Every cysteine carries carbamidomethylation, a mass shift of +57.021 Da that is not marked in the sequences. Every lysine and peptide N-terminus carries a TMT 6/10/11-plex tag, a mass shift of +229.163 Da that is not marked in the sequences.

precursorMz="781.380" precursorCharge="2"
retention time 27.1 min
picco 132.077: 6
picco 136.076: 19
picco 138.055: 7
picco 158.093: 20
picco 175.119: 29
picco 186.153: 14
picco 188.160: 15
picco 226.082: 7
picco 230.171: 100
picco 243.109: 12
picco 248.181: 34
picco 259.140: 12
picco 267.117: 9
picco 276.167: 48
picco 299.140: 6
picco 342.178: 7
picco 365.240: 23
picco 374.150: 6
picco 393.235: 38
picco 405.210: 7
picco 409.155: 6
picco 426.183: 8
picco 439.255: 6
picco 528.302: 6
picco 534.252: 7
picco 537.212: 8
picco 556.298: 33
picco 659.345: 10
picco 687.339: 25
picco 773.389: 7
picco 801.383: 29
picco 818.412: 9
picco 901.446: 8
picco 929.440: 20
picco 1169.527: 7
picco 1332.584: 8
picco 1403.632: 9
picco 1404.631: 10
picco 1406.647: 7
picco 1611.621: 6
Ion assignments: 175.12 (y1+), 276.17 (y2+), 405.21 (y3+), 534.25 (y4+), 1169.53 (y9+), 393.24 (b1+), 556.30 (b2+), 687.34 (b3+), 801.38 (b4+), 929.44 (b5+), 158.09 (y1-NH3+), 259.14 (y2-NH3+), 365.24 (a1+), 528.30 (a2+), 659.35 (a3+), 773.39 (a4+), 901.45 (a5+), 243.11 (internal NQ), 342.18 (internal NQV), 374.15 (internal MNQ), 409.16 (internal YMN), 537.21 (internal YMNQ), 136.08 (immonium Y), 230.17 (tag ion)
Sequence: YYMNQVEETR [99%]
Mods: only the fixed ones | Molecular formula: C65[13C]4H105N16[15N]O22S | Calculated mass: 1560.7445 Da | Bonds covered: 9 of 9 | From protein: Thimet oligopeptidase (Thop1, P24155) | Residues: 339-348 | Taxon: Rattus norvegicus | Precursor neutral mass: 1560.745 Da

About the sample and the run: Sample source (organism): Rattus norvegicus. Conditions of this sample: material: whole brain. Peptides were produced with trypsin as the protease. Acquired on Orbitrap Fusion with HCD.